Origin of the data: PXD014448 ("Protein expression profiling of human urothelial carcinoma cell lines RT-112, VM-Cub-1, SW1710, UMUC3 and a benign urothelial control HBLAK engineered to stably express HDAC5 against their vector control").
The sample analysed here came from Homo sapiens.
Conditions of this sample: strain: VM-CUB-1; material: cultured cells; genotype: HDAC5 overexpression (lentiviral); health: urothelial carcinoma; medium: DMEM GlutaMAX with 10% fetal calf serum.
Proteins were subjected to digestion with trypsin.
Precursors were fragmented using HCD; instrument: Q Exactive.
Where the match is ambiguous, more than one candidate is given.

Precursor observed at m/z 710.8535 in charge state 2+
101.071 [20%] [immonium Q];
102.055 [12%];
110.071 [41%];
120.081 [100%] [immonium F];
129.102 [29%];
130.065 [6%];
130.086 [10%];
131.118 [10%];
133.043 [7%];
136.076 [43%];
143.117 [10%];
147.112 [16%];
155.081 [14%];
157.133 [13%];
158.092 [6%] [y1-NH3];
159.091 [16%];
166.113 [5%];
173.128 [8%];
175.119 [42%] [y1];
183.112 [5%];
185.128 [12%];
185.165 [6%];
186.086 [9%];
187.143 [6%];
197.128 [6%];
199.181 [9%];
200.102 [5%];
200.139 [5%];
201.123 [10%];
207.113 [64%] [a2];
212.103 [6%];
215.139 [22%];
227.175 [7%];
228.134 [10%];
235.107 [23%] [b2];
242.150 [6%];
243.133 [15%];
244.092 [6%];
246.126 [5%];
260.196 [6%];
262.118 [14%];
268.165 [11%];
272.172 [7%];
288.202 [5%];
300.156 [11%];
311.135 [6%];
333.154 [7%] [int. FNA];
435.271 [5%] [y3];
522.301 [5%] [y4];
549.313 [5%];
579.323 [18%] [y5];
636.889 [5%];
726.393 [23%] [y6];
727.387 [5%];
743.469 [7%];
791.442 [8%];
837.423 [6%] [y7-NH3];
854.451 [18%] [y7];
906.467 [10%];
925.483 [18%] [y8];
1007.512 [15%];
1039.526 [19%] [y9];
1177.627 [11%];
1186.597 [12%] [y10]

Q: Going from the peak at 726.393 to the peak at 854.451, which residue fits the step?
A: The gap comes to 128.058. The residue that fits is glutamine (Q), residue mass 128.059.

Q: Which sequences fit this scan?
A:
1) SFFNAQFGSLFR, 0.99

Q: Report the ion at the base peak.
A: m/z 120.081: immonium F, the immonium ion of phenylalanine.

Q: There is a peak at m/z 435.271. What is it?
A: m/z 435.271, ion y3, the last 3 residues (LFR), charge 1+.

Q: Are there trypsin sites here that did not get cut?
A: Count: 0.

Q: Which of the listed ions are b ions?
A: b2.